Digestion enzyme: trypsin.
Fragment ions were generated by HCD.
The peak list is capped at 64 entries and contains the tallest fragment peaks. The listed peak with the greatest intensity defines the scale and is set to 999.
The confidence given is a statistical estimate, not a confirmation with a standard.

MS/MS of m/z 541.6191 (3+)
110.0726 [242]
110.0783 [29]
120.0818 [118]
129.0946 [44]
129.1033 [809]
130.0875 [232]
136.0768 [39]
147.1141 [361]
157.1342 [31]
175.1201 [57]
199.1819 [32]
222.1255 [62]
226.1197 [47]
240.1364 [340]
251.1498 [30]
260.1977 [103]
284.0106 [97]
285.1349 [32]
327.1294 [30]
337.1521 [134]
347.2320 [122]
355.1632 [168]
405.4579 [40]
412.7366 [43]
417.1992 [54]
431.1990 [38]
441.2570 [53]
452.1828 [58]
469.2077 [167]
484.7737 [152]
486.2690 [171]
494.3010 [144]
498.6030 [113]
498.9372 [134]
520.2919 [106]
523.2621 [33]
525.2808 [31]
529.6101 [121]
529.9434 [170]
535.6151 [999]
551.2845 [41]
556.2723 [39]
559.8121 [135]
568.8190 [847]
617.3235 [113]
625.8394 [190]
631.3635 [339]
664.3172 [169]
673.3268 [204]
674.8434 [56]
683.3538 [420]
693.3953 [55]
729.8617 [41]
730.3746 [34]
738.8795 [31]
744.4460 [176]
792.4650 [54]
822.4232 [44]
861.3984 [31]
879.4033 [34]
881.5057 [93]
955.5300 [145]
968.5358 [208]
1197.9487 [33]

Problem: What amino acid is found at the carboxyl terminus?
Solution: Lysine [K].

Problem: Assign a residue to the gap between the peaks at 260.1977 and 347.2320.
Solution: With a residue mass of 87.0320, serine (S) matches the gap of 87.0343.

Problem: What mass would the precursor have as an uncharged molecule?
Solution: Take the m/z, subtract 1.00728, multiply what remains by 3, and you get 1621.835 Da.

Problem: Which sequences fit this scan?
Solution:
  EKDNPASHLHFSIK (confidence 99%)

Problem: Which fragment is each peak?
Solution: 110.0726 = H immonium, 120.0818 = F immonium, 129.1033 = y1-H2O, 130.0875 = y1-NH3, 147.1141 = y1, 240.1364 = b2-H2O, 260.1977 = y2, 285.1349 = internal HF, 347.2320 = y3, 355.1632 = b3-H2O, 431.1990 = b8-H2O²⁺, 441.2570 = y7²⁺, 469.2077 = b4-H2O, 484.7737 = y8²⁺, 494.3010 = y4, 498.6030 = y13³⁺, 498.9372 = y13³⁺ 13C, 520.2919 = y9²⁺, 535.6151 = precursor-H2O³⁺, 556.2723 = b10-H2O²⁺, 559.8121 = y10-H2O²⁺, 568.8190 = y10²⁺, 617.3235 = y11-NH3²⁺, 625.8394 = y11²⁺, 631.3635 = y5, 673.3268 = b12-H2O²⁺, 674.8434 = y12-NH3²⁺, 683.3538 = y12²⁺, 729.8617 = b13-H2O²⁺, 744.4460 = y6, 861.3984 = b8-H2O, 879.4033 = b8, 881.5057 = y7, 968.5358 = y8